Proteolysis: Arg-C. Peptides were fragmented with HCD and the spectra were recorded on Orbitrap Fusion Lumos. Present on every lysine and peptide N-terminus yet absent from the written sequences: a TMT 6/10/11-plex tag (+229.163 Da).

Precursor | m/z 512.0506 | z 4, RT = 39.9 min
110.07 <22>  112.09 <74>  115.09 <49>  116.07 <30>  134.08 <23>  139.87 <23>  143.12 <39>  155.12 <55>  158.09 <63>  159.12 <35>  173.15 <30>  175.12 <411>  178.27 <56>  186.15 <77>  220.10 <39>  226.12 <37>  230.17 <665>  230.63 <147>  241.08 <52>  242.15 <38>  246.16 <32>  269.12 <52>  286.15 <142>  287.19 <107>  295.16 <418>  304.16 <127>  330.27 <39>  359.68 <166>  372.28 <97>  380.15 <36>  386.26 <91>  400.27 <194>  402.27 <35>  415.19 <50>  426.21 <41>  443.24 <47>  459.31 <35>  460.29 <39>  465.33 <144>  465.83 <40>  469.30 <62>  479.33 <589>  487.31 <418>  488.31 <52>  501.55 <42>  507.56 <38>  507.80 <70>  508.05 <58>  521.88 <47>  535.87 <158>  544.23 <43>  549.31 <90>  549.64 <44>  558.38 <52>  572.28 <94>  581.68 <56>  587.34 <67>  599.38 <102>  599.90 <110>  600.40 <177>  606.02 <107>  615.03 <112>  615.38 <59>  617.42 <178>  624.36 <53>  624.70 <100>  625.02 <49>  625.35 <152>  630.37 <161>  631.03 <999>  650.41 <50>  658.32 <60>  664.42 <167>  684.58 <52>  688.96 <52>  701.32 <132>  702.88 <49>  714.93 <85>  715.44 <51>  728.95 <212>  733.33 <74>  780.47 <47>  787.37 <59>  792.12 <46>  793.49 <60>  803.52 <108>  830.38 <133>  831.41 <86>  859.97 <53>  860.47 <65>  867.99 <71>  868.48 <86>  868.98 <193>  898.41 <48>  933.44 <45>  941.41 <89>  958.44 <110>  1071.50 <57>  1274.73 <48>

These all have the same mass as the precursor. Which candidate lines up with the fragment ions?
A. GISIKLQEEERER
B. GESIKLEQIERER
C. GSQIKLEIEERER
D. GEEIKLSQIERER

A, peptide GISIKLQEEERER. A count of matched b and y ions gives 16 for A, 8 for B, 9 for C and 7 for D.

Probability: 99%
Peaks accounted for: 175.12 y1, 304.16 y2, 230.63 y3^2, 295.16 y4^2, 359.68 y5^2, 549.31 y11^3, 287.19 b1, 400.27 b2, 487.31 b3, 600.40 b4, 479.33 b5^2, 535.87 b6^2, 599.90 b7^2, 664.42 b8^2, 728.95 b9^2, 624.36 b12^3, 158.09 y1-17, 286.15 y2-18, 443.24 y3-17, 572.28 y4-17, 701.32 y5-17, 830.38 y6-17, 415.19 y6-18^2, 958.44 y7-17, 1071.50 y8-17, 469.30 b3-18, 372.28 a2, 459.31 a3, 507.80 p-17^4, 242.15 int. LQ, 558.38 int. SIK, 112.09 imm. R-17, 230.17 intact tag, 624.70 b12^3+i